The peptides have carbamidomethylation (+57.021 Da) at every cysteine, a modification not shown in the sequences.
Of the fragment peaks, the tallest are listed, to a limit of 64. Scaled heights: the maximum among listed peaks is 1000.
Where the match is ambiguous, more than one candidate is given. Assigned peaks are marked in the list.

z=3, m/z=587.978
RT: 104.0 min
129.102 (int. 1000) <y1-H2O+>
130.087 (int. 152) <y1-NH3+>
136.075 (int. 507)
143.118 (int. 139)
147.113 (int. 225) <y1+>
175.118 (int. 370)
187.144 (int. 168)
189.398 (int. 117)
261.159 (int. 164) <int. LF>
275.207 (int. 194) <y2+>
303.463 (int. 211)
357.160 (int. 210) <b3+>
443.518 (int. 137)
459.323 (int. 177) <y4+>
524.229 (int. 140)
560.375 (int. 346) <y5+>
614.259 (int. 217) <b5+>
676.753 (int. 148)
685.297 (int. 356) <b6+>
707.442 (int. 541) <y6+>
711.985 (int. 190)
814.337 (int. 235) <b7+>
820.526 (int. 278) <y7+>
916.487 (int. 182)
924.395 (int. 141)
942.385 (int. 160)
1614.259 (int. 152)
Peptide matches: {"CPVEQAEQLFTALKK": 0.98}
Modifications: only the fixed ones
Chemical formula: C78H128N20O24S
Calculated mass: 1760.9131 Da
Backbone bonds with an ion: 10 of 14
Source protein: Acylaminoacyl-peptidase (BATR1942_13940, A0ABM5M0R1)
Observed mass: 1760.912 Da

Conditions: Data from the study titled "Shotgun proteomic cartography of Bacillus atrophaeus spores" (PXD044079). The sample was prepared from Bacillus atrophaeus ATCC 9372. Experimental condition: strain: ATCC 9372; material: spores; extract: SDS-PAGE single band, trypsin digest. Protein digestion was performed with trypsin. MS instrument: Q Exactive HF.